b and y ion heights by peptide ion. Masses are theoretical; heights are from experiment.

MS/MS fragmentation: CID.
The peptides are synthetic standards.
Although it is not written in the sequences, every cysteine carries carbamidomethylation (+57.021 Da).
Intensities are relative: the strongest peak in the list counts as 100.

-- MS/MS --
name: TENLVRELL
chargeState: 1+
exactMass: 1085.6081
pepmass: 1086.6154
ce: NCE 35
- 345.1405/2 b3
- 374.2286/1 y3
- 458.2245/7 b4
- 530.3297/5 y4
- 557.2930/5 b5
- 629.3981/8 y5
- 713.3940/24 b6
- 742.4822/9 y6
- 842.4366/58 b7
- 856.5251/100 y7
- 955.5208/61 b8
- 985.5677/4 y8

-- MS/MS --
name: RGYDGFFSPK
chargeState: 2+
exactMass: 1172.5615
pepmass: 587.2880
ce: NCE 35
- 214.1299/1 b2
- 244.1656/27 y2
- 275.1244/1 b5++
- 313.1708/2 y5++
- 331.1976/12 y3
- 377.1932/3 b3
- 399.1951/1 y7++
- 422.1928/1 b7++
- 465.7089/2 b8++
- 478.2660/3 y4
- 480.7267/1 y8++
- 492.2201/100 b4
- 509.2375/1 y9++
- 514.2352/2 b9++
- 549.2416/4 b5
- 625.3344/1 y5
- 682.3559/76 y6
- 696.3100/10 b6
- 797.3828/4 y7
- 843.3784/18 b7
- 930.4105/52 b8
- 960.4462/1 y8
- 1017.4677/3 y9
- 1027.4633/2 b9

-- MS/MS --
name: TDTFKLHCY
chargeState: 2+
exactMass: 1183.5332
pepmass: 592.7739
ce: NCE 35
- 182.0812/6 y1
- 217.0819/10 b2
- 297.1501/1 b5++
- 318.1296/6 b3
- 342.1118/48 y2
- 360.6785/2 y5++
- 422.2216/4 b7++
- 434.2127/3 y6++
- 465.1980/8 b4
- 479.1707/25 y3
- 484.7366/100 y7++
- 502.2369/71 b8++
- 542.2501/13 y8++
- 593.2930/1 b5
- 706.3770/14 b6
- 720.3497/23 y5
- 843.4359/59 b7
- 867.4182/19 y6
- 968.4658/18 y7
- 1003.4666/2 b8
- 1083.4928/1 y8

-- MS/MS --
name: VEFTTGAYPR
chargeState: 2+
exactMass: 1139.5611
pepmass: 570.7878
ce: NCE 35
- 175.1190/1 y1
- 229.1183/30 b2
- 272.1717/22 y2
- 282.1505/1 y5++
- 332.6743/1 y6++
- 376.1867/10 b3
- 383.1981/1 y7++
- 435.2350/29 y3
- 456.7323/21 y8++
- 477.2344/12 b4
- 506.2722/12 y4
- 521.2536/4 y9++
- 563.2936/48 y5
- 578.2820/2 b5
- 635.3035/4 b6
- 664.3413/30 y6
- 706.3406/13 b7
- 765.3890/32 y7
- 869.4039/16 b8
- 912.4574/100 y8
- 966.4567/1 b9
- 1041.5000/2 y9

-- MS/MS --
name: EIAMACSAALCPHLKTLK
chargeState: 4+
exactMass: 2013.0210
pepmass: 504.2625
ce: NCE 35
- 147.1128/1 y1
- 163.7847/1 y4+++
- 181.1259/1 y3++
- 201.4794/1 y5+++
- 243.1339/2 b2
- 245.1734/1 y4++
- 247.1657/1 y6+++
- 260.1969/1 y2
- 314.1711/1 b3
- 332.8601/1 y8+++
- 361.2445/2 y3
- 370.2449/5 y6++
- 370.5548/5 y9+++
- 394.2339/12 y10+++
- 417.9129/13 y11+++
- 418.7713/6 y7++
- 445.2115/5 b4
- 446.9236/4 y12+++
- 489.3395/3 y4
- 498.7866/1 y8++
- 516.2487/2 b5
- 555.3286/20 y9++
- 585.6177/17 b16+++
- 590.8472/100 y10++
- 591.3054/100 y16+++
- 602.4236/2 y5
- 623.3124/3 b17+++
- 626.3657/20 y11++
- 629.0001/1 y17+++
- 669.8818/31 y12++
- 676.2793/2 b6
- 706.8096/1 b13++
- 739.4825/1 y6
- 749.8971/1 y13++
- 763.3113/2 b7
- 763.3516/2 b14++
- 785.4156/2 y14++
- 834.3484/3 b8
- 836.5353/1 y7
- 850.9359/1 y15++
- 886.4544/1 y16++
- 905.3856/1 b9
- 942.9965/1 y17++
- 996.5659/1 y8
- 1018.4696/1 b10

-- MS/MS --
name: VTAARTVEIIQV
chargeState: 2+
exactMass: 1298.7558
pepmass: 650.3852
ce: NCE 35
- 201.1234/2 b2
- 246.1448/24 y2
- 343.1976/1 b4
- 350.2110/1 b7++
- 359.2289/19 y3
- 471.2744/19 b9++
- 472.3130/12 y4
- 479.2900/1 y8++
- 499.2987/3 b5
- 527.8164/54 b10++
- 550.3271/2 y10++
- 591.8457/100 b11++
- 600.3464/5 b6
- 601.3555/7 y5
- 699.4148/13 b7
- 700.4240/4 y6
- 801.4716/1 y7
- 828.4574/16 b8
- 941.5414/64 b9
- 957.5728/1 y8
- 1028.6099/1 y9
- 1054.6255/74 b10
- 1099.6470/1 y10
- 1182.6841/1 b11